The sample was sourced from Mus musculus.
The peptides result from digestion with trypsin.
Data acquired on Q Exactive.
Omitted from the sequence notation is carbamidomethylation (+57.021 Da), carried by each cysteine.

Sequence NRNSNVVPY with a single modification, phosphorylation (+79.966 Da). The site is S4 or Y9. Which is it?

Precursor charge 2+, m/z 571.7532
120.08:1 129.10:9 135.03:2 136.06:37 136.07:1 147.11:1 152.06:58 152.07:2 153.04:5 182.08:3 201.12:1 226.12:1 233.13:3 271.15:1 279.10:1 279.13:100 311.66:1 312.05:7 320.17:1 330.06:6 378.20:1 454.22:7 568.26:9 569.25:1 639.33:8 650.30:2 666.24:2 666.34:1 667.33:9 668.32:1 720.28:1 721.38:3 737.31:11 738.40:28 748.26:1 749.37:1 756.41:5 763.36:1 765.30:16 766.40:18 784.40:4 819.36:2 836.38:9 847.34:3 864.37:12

Ion(s) y2+ at 279.13, b6+ at 765.30 and b7+ at 864.37: match for S4, no match for Y9. The residue carrying it is S4: NRNS[Phospho]NVVPY.

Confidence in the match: 99%
Fragment matches:
182.08: y1+
279.13: y2+
378.20: y3+
271.15: b2+
666.24: b5+
765.30: b6+
864.37: b7+
454.22: b4-H3PO4+
568.26: b5-H3PO4+
667.33: b6-H3PO4+
766.40: b7-H3PO4+
847.34: b7-NH3+
737.31: a6+
836.38: a7+